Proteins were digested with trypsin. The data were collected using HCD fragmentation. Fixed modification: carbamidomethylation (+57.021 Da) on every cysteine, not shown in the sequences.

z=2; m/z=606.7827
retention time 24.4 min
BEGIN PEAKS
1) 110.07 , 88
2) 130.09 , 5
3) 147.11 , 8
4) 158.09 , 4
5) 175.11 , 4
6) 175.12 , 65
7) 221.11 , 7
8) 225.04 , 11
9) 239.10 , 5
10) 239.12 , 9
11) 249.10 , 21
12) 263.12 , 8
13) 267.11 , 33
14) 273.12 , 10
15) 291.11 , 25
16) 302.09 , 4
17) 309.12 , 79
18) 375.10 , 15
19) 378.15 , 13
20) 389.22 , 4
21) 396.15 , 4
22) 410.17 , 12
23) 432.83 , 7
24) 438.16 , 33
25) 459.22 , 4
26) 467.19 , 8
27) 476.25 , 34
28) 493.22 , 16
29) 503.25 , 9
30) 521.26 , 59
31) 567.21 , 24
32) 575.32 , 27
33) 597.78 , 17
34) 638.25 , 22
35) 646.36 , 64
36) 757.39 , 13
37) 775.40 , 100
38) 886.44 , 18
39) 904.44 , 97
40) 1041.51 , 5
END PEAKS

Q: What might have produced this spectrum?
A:
#1 (ac)-EHEEAVSVDR (99%)

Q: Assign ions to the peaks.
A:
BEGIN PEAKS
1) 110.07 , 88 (immonium H)
2) 130.09 , 5 (?)
3) 147.11 , 8 (?)
4) 158.09 , 4 (y1-NH3)
5) 175.11 , 4 (?)
6) 175.12 , 65 (y1)
7) 221.11 , 7 (?)
8) 225.04 , 11 (?)
9) 239.10 , 5 (?)
10) 239.12 , 9 (int(HE-CO))
11) 249.10 , 21 (int(HE-H2O))
12) 263.12 , 8 (?)
13) 267.11 , 33 (int(HE))
14) 273.12 , 10 (y2-NH3)
15) 291.11 , 25 (b2-H2O)
16) 302.09 , 4 (?)
17) 309.12 , 79 (b2)
18) 375.10 , 15 (?)
19) 378.15 , 13 (int(HEE-H2O))
20) 389.22 , 4 (y3)
21) 396.15 , 4 (int(HEE))
22) 410.17 , 12 (a3)
23) 432.83 , 7 (?)
24) 438.16 , 33 (b3)
25) 459.22 , 4 (y4-NH3)
26) 467.19 , 8 (int(HEEA))
27) 476.25 , 34 (y4)
28) 493.22 , 16 (?)
29) 503.25 , 9 (?)
30) 521.26 , 59 (y9^2)
31) 567.21 , 24 (b4)
32) 575.32 , 27 (y5)
33) 597.78 , 17 (parent-H2O^2)
34) 638.25 , 22 (b5)
35) 646.36 , 64 (y6)
36) 757.39 , 13 (y7-H2O)
37) 775.40 , 100 (y7)
38) 886.44 , 18 (y8-H2O)
39) 904.44 , 97 (y8)
40) 1041.51 , 5 (y9)
END PEAKS

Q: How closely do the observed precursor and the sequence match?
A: Using the theoretical m/z of 606.7782, one obtains an error of +7.4 ppm.

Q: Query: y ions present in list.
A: y1, y3, y4, y5, y6, y7, y8 and y9.

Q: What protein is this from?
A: S-methyl-5'-thioadenosine phosphorylase (MTAP, Q13126), residues 226 to 235.

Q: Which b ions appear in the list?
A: b2, b3, b4 and b5.